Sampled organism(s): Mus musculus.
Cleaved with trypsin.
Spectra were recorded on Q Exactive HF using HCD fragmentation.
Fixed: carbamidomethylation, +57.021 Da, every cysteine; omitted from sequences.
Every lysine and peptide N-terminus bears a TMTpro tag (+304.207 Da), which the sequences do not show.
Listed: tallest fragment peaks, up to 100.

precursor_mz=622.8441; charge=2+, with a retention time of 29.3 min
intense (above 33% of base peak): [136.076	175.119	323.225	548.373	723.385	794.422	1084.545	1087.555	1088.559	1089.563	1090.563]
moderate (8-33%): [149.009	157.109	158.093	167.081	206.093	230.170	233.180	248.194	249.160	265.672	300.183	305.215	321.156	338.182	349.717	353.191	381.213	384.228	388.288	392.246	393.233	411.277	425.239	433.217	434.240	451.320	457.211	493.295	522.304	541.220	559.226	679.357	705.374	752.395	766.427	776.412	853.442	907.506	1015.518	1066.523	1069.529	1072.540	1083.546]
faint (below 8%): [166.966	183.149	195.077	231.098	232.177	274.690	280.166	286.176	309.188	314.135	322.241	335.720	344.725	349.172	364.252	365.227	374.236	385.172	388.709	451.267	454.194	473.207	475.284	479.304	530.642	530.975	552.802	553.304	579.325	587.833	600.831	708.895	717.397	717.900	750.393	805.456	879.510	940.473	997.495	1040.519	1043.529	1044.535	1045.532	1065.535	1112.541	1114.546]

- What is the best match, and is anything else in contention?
  * STETALYR (0.99)

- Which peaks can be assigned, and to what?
  136.076 -> imm Y, 157.109 -> y1-H2O+, 158.093 -> y1-NH3+, 175.119 -> y1+, 286.176 -> internal-TAL, 305.215 -> cleaved tag, 321.156 -> y2-NH3+, 338.182 -> y2+, 364.252 -> a1+, 392.246 -> b1+, 434.240 -> y3-NH3+, 451.267 -> y3+, 475.284 -> b2-H2O+, 493.295 -> b2+, 522.304 -> y4+, 705.374 -> b4-H2O+, 723.385 -> b4+, 752.395 -> y6+, 766.427 -> a5+, 776.412 -> b5-H2O+, 794.422 -> b5+, 853.442 -> y7+, 879.510 -> a6+, 907.506 -> b6+

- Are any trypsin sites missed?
  None.

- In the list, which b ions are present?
  b1, b2, b4, b5 and b6.